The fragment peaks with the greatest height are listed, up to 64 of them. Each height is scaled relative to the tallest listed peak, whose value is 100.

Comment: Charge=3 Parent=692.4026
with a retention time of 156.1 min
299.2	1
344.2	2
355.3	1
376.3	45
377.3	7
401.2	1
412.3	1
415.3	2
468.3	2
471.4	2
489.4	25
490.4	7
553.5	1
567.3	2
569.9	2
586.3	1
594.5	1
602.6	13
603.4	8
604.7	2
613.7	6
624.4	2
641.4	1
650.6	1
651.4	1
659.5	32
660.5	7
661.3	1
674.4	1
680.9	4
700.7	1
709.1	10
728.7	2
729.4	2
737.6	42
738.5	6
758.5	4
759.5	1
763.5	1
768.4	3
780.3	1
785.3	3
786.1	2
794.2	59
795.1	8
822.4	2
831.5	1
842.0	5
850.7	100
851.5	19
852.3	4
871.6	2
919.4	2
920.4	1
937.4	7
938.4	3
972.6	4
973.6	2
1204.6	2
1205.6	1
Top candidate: (+229.16)-NAGNC(+47.98)LSPAVIVGLLK(+229.16)
How sure: likely, 80%
Also possible: nothing close
Precursor neutral mass: 2074.186 Da
Peak assignments: b15^2+ 850.7, b14^2+ 794.2, y1 376.3, b13^2+ 737.6, y4 659.5, y2 489.4, y3 602.6, b12^2+ 709.1, y1 M+1 377.3, y4 M+1 660.5, b7 937.4, y2 M+1 490.4, y5 758.5, b7 M+1 938.4, b7-H2O 919.4, b7-H2O M+1 920.4, y5 M+1 759.5

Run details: The analysed material came from Homo sapiens. The enzyme used for digestion was trypsin. Run on Orbitrap Fusion Lumos, fragmented with CID. Fragment tolerance: 0.5 m/z.